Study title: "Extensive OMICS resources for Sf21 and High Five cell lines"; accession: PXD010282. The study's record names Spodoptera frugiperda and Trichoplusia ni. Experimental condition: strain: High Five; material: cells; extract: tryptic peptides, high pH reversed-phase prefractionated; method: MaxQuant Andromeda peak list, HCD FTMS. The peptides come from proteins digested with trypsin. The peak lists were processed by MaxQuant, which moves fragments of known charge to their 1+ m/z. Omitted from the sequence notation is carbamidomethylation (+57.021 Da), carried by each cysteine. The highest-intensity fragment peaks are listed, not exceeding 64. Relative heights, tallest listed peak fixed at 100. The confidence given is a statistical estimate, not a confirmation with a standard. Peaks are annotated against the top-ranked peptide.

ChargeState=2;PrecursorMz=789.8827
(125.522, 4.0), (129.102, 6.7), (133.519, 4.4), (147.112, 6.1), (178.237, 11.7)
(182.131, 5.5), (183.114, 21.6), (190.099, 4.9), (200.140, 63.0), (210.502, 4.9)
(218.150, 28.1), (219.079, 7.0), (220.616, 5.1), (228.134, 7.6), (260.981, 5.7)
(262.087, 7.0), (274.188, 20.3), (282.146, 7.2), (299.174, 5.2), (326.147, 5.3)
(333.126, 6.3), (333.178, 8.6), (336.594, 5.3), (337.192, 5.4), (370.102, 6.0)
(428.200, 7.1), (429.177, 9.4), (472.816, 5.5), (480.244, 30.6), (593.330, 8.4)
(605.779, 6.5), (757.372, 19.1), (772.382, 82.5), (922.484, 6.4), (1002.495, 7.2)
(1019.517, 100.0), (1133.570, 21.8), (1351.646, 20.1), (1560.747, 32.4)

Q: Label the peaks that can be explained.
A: 129.102 y1-H2O, 147.112 y1, 200.140 a2, 218.150 y2, 219.079 internal AM(ox), 228.134 b2, 262.087 internal M(ox)N, 282.146 b3-NH3, 299.174 b3, 326.147 internal NPN, 333.126 internal AM(ox)N, 333.178 y3, 428.200 b4-H2O, 429.177 b4-NH3, 480.244 y4, 593.330 y5, 1002.495 y9-NH3, 1019.517 y9, 1133.570 y10, 1351.646 y12

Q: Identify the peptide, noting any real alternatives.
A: {"QVAM(ox)NPNNTIFDAK": "99%"}

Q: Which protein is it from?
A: Heat shock 70 kDa protein cognate 4 (SFRICE003522.2, A0A2H1WFA2, Spodoptera frugiperda), residues 59 to 72 (shared; other genes: 3).

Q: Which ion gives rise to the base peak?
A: The peak at m/z 1019.517 is the ion y9, which here means the last 9 residues (PNNTIFDAK), charge 1+.